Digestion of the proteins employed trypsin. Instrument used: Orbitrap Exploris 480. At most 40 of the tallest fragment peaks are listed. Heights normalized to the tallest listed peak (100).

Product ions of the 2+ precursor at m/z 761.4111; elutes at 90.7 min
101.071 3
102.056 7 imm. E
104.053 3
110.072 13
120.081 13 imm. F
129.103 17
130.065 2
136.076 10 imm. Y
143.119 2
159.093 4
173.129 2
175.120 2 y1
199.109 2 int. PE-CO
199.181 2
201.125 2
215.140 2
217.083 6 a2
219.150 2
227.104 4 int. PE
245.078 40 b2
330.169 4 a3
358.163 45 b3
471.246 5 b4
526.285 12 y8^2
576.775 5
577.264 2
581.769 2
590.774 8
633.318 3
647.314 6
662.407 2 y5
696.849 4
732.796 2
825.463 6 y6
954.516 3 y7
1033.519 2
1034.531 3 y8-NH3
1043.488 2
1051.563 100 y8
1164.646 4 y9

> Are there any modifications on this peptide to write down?
No, there is none to report.

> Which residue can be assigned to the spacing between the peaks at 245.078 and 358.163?
The two peaks differ by 113.085; this matches leucine or isoleucine (L/I), residue mass 113.084.

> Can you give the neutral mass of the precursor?
Using (m/z − 1.00728) × 2, the mass is 1520.808 Da.

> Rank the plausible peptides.
DELIPEYLNFIR, probability 99%

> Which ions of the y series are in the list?
y1, y5, y6, y7, y8 and y9.

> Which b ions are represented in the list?
b2, b3 and b4.